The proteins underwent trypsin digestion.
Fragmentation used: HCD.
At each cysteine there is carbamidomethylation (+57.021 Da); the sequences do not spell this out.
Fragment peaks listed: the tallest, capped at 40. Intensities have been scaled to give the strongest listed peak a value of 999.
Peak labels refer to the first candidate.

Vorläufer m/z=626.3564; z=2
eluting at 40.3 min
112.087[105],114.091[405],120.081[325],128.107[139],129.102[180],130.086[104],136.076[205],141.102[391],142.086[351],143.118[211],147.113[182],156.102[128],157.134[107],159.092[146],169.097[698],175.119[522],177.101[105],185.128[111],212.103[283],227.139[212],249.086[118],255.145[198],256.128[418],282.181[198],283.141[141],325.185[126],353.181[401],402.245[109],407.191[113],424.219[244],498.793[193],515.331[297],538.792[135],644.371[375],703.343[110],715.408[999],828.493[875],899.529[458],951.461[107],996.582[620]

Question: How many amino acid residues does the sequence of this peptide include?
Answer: A total of 11 residues.

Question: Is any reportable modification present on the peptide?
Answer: Yes, as follows: acetylation on the N-terminus.

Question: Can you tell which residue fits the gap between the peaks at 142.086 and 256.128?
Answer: Subtraction gives 114.042, which matches the residue mass of asparagine (N) (114.043).

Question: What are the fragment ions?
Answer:
y6 715.408
y7 828.493
internal PA 169.097
y9 996.582
y1 175.119
y8 899.529
b2 256.128
a1 114.091
b3 353.181
internal PA-CO 141.102
y5 644.371
b1 142.086
y4 515.331
internal NP 212.103
b4 424.219
internal PAL 282.181
y9++ 498.793
internal NPA 283.141
a3 325.185
b4-NH3 407.191
internal AL 185.128
y3 402.245
internal AL-CO 157.134
immonium R-NH3 112.087

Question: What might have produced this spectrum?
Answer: [Acetyl]-VNPALAELNLR [high]

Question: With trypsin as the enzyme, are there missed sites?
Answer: None present.

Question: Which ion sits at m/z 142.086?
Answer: m/z 142.086 represents b1, namely the first residue (V), charge 1+.